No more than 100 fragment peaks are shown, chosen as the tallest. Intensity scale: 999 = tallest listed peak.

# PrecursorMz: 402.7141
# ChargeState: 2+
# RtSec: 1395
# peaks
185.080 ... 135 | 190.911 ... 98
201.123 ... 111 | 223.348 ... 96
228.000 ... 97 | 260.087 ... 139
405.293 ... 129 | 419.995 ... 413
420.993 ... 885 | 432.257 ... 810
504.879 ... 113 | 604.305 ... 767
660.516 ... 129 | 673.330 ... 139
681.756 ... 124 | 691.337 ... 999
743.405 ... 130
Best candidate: LSGDASVR
Reliability: strong
Modifications: none; Formula: C32H57N11O13; Precursor mass error: -0.1 ppm; Intensity explained: 56%; Backbone bonds with an ion: 3 of 7; Source protein: Uncharacterized protein (CT1804, Q8KBI3); Location: 40-47; Measured neutral mass: 803.414 Da; Residues whose order the peaks leave open: G3-D4, A5-R8
What each peak is:
| m/z | ion |
|---|---|
| 201.123 | b2 |
| 260.087 | int(SGD) |
| 432.257 | y4 |
| 604.305 | y6 |
| 673.330 | y7-H2O |
| 691.337 | y7 |

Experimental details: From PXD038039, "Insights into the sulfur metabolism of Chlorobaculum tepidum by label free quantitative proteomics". The sample comes from Chlorobaculum tepidum TLS. Sample conditions: material: extracellular sulfur globules; time: 40 hours post incubation. The sample was digested using trypsin. Peptide fragmentation: HCD.